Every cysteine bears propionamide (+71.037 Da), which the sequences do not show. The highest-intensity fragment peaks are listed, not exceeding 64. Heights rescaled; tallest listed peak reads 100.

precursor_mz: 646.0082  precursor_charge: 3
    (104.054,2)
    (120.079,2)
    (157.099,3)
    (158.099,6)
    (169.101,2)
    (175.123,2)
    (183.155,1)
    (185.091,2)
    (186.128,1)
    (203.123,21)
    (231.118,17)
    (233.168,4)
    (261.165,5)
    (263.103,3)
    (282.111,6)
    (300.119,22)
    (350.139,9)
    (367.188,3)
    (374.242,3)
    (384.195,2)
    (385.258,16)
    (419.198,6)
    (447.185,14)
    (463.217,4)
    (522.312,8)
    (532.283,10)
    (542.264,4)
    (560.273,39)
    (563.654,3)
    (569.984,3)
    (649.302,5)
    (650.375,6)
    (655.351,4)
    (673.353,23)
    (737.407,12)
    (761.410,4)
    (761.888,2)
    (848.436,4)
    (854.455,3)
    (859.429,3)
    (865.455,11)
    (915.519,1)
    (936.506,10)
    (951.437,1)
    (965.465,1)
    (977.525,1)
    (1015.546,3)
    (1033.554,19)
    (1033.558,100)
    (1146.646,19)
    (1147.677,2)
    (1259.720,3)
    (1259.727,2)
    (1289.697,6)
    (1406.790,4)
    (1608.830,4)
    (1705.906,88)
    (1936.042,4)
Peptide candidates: {"MVPSDFLIPAQSQHPIR": "almost certain, 99%"}
PTMs: none
Precursor error: -0.5 ppm
Matched intensity: 66%
Precursor neutral mass: 1935.003 Da
Order taken from the database: M1-V2, P15-R17
Annotation: {"1705.906": "y15", "560.273": "PSDFL internal", "673.353": "PSDFLI internal", "300.119": "PSD internal", "203.123": "a2", "1033.554": "y9", "1146.646": "y10", "231.118": "b2", "385.258": "y3", "447.185": "PSDF internal", "737.407": "y6", "865.455": "y7", "936.506": "y8", "522.312": "y4", "650.375": "y5", "282.111": "PSD-H2O internal", "649.302": "PAQSQH internal", "1406.790": "y12", "463.217": "SDFL internal", "848.436": "y7-NH3", "1608.830": "y14", "761.410": "y13++", "157.099": "PS-CO internal", "263.103": "DF internal", "1015.546": "y9-H2O", "374.242": "FLI internal", "1259.720": "y11", "104.054": "Imm-M", "185.091": "PS internal", "120.079": "Imm-F"}

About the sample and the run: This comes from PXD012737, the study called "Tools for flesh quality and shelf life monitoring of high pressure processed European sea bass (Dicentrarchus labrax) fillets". Organism: Dicentrarchus labrax. The sample: run type: pooled QC. The enzyme used for digestion was trypsin. Instrument for these spectra: TripleTOF 5600.